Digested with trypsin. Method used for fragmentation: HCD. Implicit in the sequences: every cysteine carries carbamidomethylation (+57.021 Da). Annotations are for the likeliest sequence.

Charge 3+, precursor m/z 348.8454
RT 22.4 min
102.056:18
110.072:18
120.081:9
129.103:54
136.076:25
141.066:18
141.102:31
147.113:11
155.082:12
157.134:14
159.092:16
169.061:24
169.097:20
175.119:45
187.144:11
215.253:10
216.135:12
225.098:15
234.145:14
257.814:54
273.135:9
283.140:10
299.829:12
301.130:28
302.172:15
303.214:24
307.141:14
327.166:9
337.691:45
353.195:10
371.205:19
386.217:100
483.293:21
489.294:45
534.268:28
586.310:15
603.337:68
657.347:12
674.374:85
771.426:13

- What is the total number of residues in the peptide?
  The peptide is 9 residues long.

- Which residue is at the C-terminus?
  Arginine, i.e. R.

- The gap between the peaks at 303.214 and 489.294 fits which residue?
  A residue mass of 186.079, that of tryptophan (W), matches the observed gap of 186.080.

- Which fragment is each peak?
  {"y1": 175.119, "y2": 303.214, "y3": 489.294, "y4": 603.337, "y4++": 302.172, "y5": 674.374, "y5++": 337.691, "y6": 771.426, "y6++": 386.217, "y6+++": 257.814, "y4-NH3": 586.310, "y5-NH3": 657.347, "b2-H2O": 169.061, "a1": 102.056, "int PA-CO": 141.102, "int PA": 169.097, "int NW-CO": 273.135, "int PAN": 283.140, "int NW": 301.130, "immonium W": 159.092}

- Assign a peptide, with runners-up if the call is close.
  EGSPANWKR
Certainty: 0.99